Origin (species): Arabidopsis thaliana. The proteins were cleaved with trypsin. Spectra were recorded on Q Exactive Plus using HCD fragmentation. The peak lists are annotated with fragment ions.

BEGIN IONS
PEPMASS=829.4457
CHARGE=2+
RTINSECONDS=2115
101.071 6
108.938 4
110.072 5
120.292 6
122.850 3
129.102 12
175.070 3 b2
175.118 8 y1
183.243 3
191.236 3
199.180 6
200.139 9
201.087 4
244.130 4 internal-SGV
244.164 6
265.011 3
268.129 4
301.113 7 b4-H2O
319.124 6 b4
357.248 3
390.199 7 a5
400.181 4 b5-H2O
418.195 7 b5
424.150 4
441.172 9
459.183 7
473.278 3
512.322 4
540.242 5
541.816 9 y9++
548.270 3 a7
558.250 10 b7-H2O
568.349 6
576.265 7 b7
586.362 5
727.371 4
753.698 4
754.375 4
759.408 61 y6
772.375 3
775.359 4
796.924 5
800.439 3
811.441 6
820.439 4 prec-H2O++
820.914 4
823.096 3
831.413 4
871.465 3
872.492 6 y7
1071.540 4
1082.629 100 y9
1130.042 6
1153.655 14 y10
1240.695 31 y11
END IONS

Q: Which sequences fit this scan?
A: SSSGVSAPLIPK(gg)SGTR
Confidence: 99%

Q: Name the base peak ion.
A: Peak at m/z 1082.629, assigned y9: the last 9 residues (PLIPKSGTR), charge 1+.

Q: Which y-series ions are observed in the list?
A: y1, y6, y7, y9, y10 and y11.